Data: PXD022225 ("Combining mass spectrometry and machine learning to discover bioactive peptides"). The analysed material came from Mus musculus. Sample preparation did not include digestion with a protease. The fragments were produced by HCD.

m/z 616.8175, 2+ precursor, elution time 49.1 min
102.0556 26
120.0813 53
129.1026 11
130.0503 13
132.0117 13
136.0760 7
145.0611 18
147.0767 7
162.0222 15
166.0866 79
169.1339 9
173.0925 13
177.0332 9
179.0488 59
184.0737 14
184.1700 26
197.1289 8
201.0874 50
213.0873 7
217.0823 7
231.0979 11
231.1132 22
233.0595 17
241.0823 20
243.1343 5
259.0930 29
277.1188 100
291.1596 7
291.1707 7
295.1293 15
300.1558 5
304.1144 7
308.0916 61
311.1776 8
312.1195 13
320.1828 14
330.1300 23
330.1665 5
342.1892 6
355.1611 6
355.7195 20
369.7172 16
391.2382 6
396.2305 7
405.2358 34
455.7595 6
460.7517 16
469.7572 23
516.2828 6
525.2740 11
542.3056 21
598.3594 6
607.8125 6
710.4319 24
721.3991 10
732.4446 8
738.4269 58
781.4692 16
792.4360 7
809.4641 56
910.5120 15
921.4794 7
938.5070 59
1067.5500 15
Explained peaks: [(166.0866, "y1 +F"), (295.1293, "y2 +E"), (342.1892, "b3 +QGR"), (542.3056, "b5 +LS"), (320.1828, "b6^2 +P"), (738.4269, "b7 +V"), (369.7172, "b7^2"), (809.4641, "b8 +A"), (405.2358, "b8^2"), (938.5070, "b9 +E"), (469.7572, "b9^2"), (1067.5500, "b10 +E"), (277.1188, "y2-18"), (525.2740, "b5-17"), (311.1776, "b6-18^2"), (721.3991, "b7-17"), (792.4360, "b8-17"), (396.2305, "b8-18^2"), (921.4794, "b9-17"), (460.7517, "b9-18^2"), (710.4319, "a7"), (781.4692, "a8"), (910.5120, "a9"), (607.8125, "p-18^2"), (169.1339, "int. PV-28"), (173.0925, "int. AE-28"), (197.1289, "int. PV"), (201.0874, "int. AE"), (231.0979, "int. EE-28"), (241.0823, "int. EE-18"), (259.0930, "int. EE"), (300.1558, "int. VAE"), (312.1195, "int. AEE-18"), (330.1300, "int. AEE"), (102.0556, "immonium E"), (120.0813, "immonium F")]
Top candidate: QGRLSPVAEEF, 99%
Modified residues: none; Formula: C54H85N15O18; Calculated monoisotopic mass: 1231.6197 Da; Intensity explained: 69%; Bonds covered: 7 of 10; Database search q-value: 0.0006; From protein: Apolipoprotein A-I (Apoa1, Q00623); Residues: 161-171; Order not shown by the fragments: Q1-R3, L4-S5